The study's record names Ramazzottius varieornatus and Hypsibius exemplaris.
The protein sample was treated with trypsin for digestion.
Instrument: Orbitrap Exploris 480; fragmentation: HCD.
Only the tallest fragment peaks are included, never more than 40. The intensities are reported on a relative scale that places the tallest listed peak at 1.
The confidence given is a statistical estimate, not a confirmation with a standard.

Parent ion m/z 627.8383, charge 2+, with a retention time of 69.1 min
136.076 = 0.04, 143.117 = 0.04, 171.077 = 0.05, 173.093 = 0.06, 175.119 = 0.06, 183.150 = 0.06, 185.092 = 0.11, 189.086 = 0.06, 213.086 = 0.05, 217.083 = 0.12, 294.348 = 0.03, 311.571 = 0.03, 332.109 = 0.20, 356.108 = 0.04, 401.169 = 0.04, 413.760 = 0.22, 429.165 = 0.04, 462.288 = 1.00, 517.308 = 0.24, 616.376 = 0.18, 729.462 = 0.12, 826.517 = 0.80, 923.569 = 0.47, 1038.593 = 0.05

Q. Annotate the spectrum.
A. 175.119 y1; 517.308 y4; 616.376 y5; 729.462 y6; 826.517 y7; 413.760 y7++; 923.569 y8; 462.288 y8++; 1038.593 y9; 217.083 b2; 332.109 b3; 429.165 b4; 189.086 a2; 401.169 a4; 185.092 int DP-CO; 213.086 int DP

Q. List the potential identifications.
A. TDDPPLVTQLR, probability 99%

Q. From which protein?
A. Gamma-glutamyltransferase (RvY_18492-1, A0A1D1W5Y9, Ramazzottius varieornatus), residues 359 to 369.